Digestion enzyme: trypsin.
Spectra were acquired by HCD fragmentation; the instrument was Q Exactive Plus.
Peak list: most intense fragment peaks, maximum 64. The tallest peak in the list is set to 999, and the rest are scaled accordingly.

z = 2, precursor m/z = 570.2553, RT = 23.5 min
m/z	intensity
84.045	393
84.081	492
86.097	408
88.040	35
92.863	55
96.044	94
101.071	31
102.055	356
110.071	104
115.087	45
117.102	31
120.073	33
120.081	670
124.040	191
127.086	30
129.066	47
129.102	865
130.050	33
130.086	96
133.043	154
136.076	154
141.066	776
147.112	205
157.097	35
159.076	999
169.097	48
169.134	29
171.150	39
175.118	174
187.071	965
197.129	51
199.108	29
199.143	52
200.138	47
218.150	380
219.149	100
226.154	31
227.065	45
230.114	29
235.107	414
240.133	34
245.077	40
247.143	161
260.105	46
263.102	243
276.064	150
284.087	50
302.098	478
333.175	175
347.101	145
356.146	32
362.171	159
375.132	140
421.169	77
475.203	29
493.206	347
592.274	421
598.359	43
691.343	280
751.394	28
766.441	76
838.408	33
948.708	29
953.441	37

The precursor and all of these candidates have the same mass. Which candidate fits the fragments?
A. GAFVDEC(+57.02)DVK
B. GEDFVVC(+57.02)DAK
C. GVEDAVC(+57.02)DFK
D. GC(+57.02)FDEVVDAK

B (GEDFVVC(+57.02)DAK).

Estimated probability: 99%
Fragment ions:
- 147.112: y(1)+
- 218.150: y(2)+
- 333.175: y(3)+
- 493.206: y(4)+
- 592.274: y(5)+
- 691.343: y(6)+
- 838.408: y(7)+
- 953.441: y(8)+
- 187.071: b(2)+
- 302.098: b(3)+
- 129.102: y(1)-H2O+
- 130.086: y(1)-NH3+
- 200.138: y(2)-H2O+
- 284.087: b(3)-H2O+
- 159.076: a(2)+
- 171.150: internal VV-CO
- 199.143: internal VV
- 219.149: internal FV-CO
- 227.065: internal ED-H2O
- 235.107: internal DF-CO
- 245.077: internal ED
- 247.143: internal FV
- 260.105: internal VC(+57.02)
- 263.102: internal DF
- 276.064: internal C(+57.02)D
- 347.101: internal C(+57.02)DA
- 362.171: internal DFV
- 375.132: internal VC(+57.02)D
- 84.045: imm E-H2O
- 84.081: imm K-NH3
- 88.040: imm D
- 102.055: imm E
- 120.081: imm F
- 133.043: imm C(cam)